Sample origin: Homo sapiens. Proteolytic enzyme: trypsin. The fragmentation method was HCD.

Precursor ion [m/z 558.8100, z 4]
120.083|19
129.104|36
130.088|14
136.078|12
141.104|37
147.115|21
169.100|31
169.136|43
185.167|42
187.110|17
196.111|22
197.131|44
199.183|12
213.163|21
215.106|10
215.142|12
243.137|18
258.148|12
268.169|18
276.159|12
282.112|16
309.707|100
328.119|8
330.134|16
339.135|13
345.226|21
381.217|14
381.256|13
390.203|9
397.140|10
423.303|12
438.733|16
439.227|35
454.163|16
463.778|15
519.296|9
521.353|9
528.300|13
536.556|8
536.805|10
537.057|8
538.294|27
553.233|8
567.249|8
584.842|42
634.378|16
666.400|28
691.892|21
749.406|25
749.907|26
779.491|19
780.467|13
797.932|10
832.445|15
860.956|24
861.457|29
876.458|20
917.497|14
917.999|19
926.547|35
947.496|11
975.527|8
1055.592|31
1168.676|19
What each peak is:
147.115	y1
276.159	y2
439.227	y3
538.294	y4
926.547	y7
463.778	y7(2+)
1055.592	y8
528.300	y8(2+)
1168.676	y9
584.842	y9(2+)
634.378	y10(2+)
691.892	y11(2+)
749.406	y12(2+)
797.932	y13(2+)
169.100	b2
268.169	b3
381.256	b4
129.104	y1-H2O
130.088	y1-NH3
258.148	y2-H2O
519.296	y8-H2O(2+)
832.445	y14-H2O(2+)
860.956	y15-H2O(2+)
917.497	y16-H2O(2+)
947.496	b10-H2O
141.104	a2
169.136	PV-CO internal
185.167	VI-CO internal
187.110	DV-CO internal
197.131	PV internal
213.163	VI internal
215.106	DV internal
215.142	LE-CO internal
243.137	LE internal
328.119	PDD internal
330.134	DDV internal
423.303	PVIL internal
120.083	immonium F
136.078	immonium Y
749.907	y12(2+) M+1
861.457	y15-H2O(2+) M+1
917.999	y16-H2O(2+) M+1
Assignment: APVILGSPDDVLEFLKVYEK
Conf.: 90%
Modified residues: none
Theoretical neutral mass: 2231.2089 Da
Explained intensity: 70%
Protein match: Fructose-1,6-bisphosphatase 1 (FBP1, P09467)
Position in protein: 315-334
Organism: Homo sapiens
Residues whose order the peaks leave open: A1-P2, L5-S7, F14-K16